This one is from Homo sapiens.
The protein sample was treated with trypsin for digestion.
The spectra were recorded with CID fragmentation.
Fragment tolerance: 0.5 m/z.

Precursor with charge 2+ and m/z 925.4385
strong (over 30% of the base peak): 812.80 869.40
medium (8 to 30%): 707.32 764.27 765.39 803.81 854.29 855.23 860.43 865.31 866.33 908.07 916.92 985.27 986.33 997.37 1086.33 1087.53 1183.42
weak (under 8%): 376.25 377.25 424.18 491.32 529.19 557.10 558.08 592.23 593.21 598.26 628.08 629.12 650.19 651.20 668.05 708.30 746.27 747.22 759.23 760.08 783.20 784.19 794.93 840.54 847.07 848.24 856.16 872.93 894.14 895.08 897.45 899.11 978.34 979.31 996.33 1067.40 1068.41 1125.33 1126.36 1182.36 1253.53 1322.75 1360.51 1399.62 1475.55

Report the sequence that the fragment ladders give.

Precursor m/z 925.4385, charge 2+, neutral mass 1848.862 Da.

Take water plus a proton (19.018) as the start and read the y series from the C-terminus:
y1 376.25: +357.23 = K(+229.16)
y2 491.32: +115.07 = D
y3 592.23: +100.91 = T
y4 707.32: +115.09 = D
y5 764.27: +56.95 = G
y6 865.31: +101.04 = T
y7 996.33: +131.02 = M
y8 1067.40: +71.07 = A
y9 1182.36: +114.96 = D
Final y -> MH+: 667.51 = an open gap

Reading the b ions from the N-terminus, with a proton (1.007) as the start:
b? 783.20: +782.19 = an open gap
b? 854.29: +71.09 = A
b? 985.27: +130.98 = M
b? 1086.33: +101.06 = T

Putting the steps together: <gap 667.51>DAMTGDTDK[TMT6plex]. This is not a full sequence.

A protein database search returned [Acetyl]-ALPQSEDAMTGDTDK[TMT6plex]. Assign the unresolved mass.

667.51: [Acetyl]-ALPQSE, 667.318 by calculation
Its calculated mass is 1848.861 Da, and the precursor gives 1848.862.

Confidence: near certain, 99%
Peaks accounted for: {"y1": 376.25, "y1 M+1": 377.25, "a4": 424.18, "y2": 491.32, "y3": 592.23, "y3 M+1": 593.21, "b6-H2O": 650.19, "y4": 707.32, "y4 M+1": 708.30, "y5-H2O": 746.27, "y5": 764.27, "b7": 783.20, "y13++": 812.80, "b8": 854.29, "y6": 865.31, "y14++": 869.40, "y7-H2O": 978.34, "y7-NH3": 979.31, "b9": 985.27, "y7": 996.33, "y8": 1067.40, "b10-H2O": 1068.41, "b10": 1086.33, "b11-H2O": 1125.33, "b11-NH3": 1126.36, "y9": 1182.36}